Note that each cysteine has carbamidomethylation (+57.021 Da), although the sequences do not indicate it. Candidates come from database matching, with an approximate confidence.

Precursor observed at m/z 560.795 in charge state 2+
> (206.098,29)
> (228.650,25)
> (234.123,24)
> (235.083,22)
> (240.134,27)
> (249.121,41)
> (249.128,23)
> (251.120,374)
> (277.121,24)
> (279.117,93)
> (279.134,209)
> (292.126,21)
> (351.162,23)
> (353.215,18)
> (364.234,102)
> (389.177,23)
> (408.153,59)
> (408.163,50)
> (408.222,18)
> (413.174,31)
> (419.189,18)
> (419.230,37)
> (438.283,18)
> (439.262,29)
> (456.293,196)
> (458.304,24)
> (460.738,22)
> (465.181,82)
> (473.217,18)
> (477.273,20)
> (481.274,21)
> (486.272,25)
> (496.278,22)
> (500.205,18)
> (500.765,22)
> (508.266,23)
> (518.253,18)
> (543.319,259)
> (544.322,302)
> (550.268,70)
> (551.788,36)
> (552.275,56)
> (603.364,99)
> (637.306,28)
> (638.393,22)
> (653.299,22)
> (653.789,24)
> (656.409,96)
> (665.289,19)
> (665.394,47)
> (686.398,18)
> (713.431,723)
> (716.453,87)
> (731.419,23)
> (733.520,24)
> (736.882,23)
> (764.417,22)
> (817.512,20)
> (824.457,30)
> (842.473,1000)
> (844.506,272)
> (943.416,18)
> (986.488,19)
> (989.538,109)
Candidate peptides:
* MFEGLSPLAR (prob. 99%)
Mods: none; Chemical formula: C50H81N13O14S; Backbone bonds with an ion: 6 of 9; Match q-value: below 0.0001; Source protein: Lysine--tRNA ligase (lysS, B8GXH3); Species: Caulobacter vibrioides; Measured neutral mass: 1119.575 Da
Fragment ions: y8 = 842.473; y7 = 713.431; a2 = 251.120; y5 = 543.319; y4 = 456.293; y9 = 989.538; y6 = 656.409; b2 = 279.117; b4 = 465.181; p-NH3²⁺ = 552.275; b3 = 408.163; p-H2O²⁺ = 551.788; y8-H2O = 824.457; y4-NH3 = 439.262; a6 = 637.306; y9-H2O²⁺ = 486.272; y6-H2O = 638.393; b6 = 665.289; y4-H2O = 438.283

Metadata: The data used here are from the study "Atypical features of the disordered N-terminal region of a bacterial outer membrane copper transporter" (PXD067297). The biological material was derived from Caulobacter vibrioides NA1000. The sample: strain: NA1000; medium: PYE. Enzyme used for proteolysis: trypsin. MS/MS acquired on timsTOF Pro.